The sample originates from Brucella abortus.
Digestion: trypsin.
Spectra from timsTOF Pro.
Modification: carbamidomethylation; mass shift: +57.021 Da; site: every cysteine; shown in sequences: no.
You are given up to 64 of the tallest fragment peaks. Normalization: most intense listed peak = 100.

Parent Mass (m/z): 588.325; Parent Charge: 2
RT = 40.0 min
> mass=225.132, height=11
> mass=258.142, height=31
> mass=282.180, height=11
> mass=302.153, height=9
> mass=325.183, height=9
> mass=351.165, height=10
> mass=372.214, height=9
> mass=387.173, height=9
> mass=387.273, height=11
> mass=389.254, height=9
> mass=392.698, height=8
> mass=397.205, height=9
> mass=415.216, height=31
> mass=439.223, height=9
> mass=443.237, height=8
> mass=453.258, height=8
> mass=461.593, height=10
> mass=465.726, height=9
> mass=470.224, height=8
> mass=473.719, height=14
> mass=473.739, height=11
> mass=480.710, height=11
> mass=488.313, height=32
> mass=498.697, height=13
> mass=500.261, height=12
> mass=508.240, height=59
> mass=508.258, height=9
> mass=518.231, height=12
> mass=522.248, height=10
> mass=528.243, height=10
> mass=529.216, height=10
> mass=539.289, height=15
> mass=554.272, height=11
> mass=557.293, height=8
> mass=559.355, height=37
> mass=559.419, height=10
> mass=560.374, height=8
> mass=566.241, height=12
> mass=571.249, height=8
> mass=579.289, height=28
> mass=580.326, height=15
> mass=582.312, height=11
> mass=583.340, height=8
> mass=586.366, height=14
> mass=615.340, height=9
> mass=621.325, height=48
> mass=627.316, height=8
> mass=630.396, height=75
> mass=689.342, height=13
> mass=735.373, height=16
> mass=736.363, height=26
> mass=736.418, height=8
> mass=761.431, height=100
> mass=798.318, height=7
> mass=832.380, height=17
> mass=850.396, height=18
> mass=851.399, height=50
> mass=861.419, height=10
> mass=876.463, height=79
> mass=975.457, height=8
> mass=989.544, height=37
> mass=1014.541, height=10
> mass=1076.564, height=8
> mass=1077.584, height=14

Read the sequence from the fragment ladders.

The precursor at m/z 588.325 with charge 2+ has a neutral mass of 1174.635 Da.

y series, reading in from the C-terminus, initial value water plus a proton (19.018):
y? 389.254: +370.236 = a gap, left open
y? 488.313: +99.059 = V
y? 559.355: +71.042 = A
y? 630.396: +71.041 = A
y? 761.431: +131.035 = M
y? 876.463: +115.032 = D
y? 989.544: +113.081 = L/I
y? 1076.564: +87.020 = S
From the final y ion to the full peptide (MH+): 99.08 = V

What the steps support is VSLDMAAV{370.236}; they leave the rest open. I and L are not distinguished.

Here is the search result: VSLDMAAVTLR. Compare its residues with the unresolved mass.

370.236: TLR, 370.233 by calculation
The whole peptide comes to 1174.638 Da, against 1174.635 measured.

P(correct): 99%
Marked peaks:
389.254,y3
488.313,y4
559.355,y5
630.396,y6
761.431,y7
876.463,y8
989.544,y9
1076.564,y10
415.216,b4
372.214,y7-18^2
282.180,b3-18
397.205,b4-18
528.243,b5-18